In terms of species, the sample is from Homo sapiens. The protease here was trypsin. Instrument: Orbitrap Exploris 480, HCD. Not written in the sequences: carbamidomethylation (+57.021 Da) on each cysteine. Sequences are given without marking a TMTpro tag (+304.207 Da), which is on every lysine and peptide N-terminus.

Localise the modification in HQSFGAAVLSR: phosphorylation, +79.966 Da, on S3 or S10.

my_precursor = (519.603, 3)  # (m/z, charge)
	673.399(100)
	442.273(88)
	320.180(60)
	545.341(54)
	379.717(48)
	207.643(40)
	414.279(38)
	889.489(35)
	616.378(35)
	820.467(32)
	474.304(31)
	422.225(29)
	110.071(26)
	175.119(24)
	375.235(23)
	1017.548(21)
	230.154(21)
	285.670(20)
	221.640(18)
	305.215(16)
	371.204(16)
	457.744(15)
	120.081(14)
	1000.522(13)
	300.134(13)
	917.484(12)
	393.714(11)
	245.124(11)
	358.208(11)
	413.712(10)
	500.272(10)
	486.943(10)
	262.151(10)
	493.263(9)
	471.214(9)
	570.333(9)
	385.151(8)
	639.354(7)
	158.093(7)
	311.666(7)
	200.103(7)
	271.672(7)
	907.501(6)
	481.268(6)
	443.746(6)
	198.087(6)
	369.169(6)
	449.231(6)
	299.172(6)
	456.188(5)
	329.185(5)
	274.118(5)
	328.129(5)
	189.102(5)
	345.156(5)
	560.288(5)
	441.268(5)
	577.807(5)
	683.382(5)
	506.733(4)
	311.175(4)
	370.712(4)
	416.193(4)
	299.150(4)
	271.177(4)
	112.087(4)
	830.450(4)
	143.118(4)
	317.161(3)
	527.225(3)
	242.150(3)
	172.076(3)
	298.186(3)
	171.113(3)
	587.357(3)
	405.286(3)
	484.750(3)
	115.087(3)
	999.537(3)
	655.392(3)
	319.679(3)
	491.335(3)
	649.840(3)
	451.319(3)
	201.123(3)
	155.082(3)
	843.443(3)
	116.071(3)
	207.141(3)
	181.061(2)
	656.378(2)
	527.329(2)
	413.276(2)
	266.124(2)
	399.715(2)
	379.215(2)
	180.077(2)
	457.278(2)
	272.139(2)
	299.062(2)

The modification must be on S3, not on S10, to fit y(5)+ at 545.341, y(6)+ at 616.378 and y(7)+ at 673.399. The modification lies on S3, hence HQS[Phospho]FGAAVLSR.

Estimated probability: 99%
Labelled peaks:
110.071  immonium H
112.087  immonium R-NH3
120.081  immonium F
143.118  internal AV-CO
158.093  y(1)-NH3+
171.113  internal AV
175.119  y(1)+
200.103  internal GAA
201.123  internal LS
221.640  b(1)++
242.150  internal AAV
245.124  y(2)-NH3+
262.151  y(2)+
285.670  b(2)++
299.172  internal GAAV
305.215  cleaved tag
320.180  b(3)-H3PO4++
358.208  y(3)-NH3+
369.169  b(3)++
375.235  y(3)+
393.714  b(4)-H3PO4++
414.279  a(1)+
422.225  b(5)-H3PO4++
442.273  b(1)+
457.278  y(4)-NH3+
457.744  b(6)-H3PO4++
471.214  b(5)++
474.304  y(4)+
486.943  prec-H3PO4+++
493.263  b(7)-H3PO4++
506.733  b(6)++
527.329  y(5)-H2O+
545.341  y(5)+
570.333  b(2)+
616.378  y(6)+
639.354  b(3)-H3PO4+
655.392  y(7)-H2O+
656.378  y(7)-NH3+
673.399  y(7)+
820.467  y(8)+
843.443  b(5)-H3PO4+
889.489  y(9)-H3PO4+
1017.548  y(10)-H3PO4+